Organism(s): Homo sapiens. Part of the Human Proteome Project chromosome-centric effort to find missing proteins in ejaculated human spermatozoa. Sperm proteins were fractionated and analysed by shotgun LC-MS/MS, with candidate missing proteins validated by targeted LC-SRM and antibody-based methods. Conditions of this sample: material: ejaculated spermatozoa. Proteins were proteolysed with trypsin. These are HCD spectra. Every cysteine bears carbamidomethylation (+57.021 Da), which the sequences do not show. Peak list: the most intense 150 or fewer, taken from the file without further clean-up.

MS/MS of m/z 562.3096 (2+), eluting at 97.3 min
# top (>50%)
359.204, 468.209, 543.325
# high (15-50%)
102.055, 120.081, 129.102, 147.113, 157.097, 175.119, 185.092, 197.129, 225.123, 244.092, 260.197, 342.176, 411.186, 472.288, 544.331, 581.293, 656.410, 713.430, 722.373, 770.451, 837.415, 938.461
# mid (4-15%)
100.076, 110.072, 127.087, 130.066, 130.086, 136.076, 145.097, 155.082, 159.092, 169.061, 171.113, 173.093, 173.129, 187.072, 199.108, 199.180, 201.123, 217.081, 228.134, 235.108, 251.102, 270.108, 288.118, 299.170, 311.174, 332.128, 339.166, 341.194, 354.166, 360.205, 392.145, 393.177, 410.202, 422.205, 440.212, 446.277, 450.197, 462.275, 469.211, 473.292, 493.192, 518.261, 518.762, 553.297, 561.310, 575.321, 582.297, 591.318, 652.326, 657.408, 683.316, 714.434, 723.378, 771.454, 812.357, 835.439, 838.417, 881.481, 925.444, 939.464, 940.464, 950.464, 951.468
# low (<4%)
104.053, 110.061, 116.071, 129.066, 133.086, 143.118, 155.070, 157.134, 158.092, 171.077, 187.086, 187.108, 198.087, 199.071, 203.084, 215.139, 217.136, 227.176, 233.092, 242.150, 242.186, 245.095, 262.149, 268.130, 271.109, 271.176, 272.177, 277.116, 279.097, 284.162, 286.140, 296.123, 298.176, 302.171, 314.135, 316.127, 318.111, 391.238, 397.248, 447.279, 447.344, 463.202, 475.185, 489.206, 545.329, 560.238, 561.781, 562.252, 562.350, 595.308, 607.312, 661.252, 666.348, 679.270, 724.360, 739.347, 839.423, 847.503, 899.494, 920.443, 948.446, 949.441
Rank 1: (pyro)-QLEGGLALPSR - secure
PTMs: cyclisation to pyroglutamate on the N-terminus | Matched intensity: 51% | Measured neutral mass: 1122.605 Da
Peak assignments:
mz,ion
102.06,imm(E)
143.12,int. GL-CO
158.09,y1-NH3
169.06,int. EG-H2O
171.11,int. GL
175.12,y1
187.07,int. EG
197.13,a2
225.12,b2
228.13,int. GGL
242.15,int. GLA
244.09,int. EGG
245.10,int. EGG+i
262.15,y2
298.18,int. LPS
299.17,int. GGLA
341.19,y3-H2O
342.18,y3-NH3
354.17,b3
359.20,y3
360.21,y3+i
393.18,b4-H2O
411.19,b4
440.21,a5
450.20,b5-H2O
468.21,b5
469.21,b5+i
472.29,y4
473.29,y4+i
543.33,y5
544.33,y5+i
545.33,y5+2i
553.30,a6
581.29,b6
582.30,b6+i
652.33,b7
656.41,y6
657.41,y6+i
713.43,y7
714.43,y7+i
770.45,y8
771.45,y8+i
881.48,y9-H2O
899.49,y9
Probably co-isolated: SPTDFEWLK (2+, m/z 561.78): y1 147.11, b2 185.09, y2 260.20, b3 286.14, y3 446.28, y4 575.32, y6 837.42, y7 938.46